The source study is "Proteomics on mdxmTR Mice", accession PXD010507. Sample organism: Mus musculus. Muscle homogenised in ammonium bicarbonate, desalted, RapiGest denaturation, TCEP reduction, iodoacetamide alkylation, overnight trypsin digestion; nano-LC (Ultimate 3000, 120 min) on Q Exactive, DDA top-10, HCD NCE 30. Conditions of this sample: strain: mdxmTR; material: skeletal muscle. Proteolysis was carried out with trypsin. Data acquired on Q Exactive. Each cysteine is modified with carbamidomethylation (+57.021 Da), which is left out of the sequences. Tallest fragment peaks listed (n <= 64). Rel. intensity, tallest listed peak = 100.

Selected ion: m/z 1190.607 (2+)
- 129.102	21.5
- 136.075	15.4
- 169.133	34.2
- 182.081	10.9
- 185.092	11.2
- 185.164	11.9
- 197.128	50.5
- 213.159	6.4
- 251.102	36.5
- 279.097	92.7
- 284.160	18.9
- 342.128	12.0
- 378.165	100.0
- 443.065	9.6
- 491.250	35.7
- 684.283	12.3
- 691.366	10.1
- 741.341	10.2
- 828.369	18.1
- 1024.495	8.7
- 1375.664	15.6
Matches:
1. DYVIVTWKPPNTTTESPVIGY (prob. 90%)
Calculated monoisotopic mass: 2379.1998 Da
Share of listed intensity explained: 83%
Backbone bonds with an ion: 6 of 20
Protein: Myomesin 2 (Myom2, Q14BI5)
Species: Mus musculus
Precursor neutral mass: 2379.199 Da
Peptide ends: one end was not made by the enzyme
Residues the ladder does not order: D1-Y2, V5-T6, W7-K8, P9-G20
Interpreted peaks:
136.08  Imm-Y
169.13  internal PV-CO
182.08  y1
185.09  internal SP
185.16  internal VI-CO
197.13  internal PV
213.16  internal VI
251.10  a2
279.10  b2
284.16  internal SPV
378.17  b3
491.25  b4
691.37  b6
1375.66  y13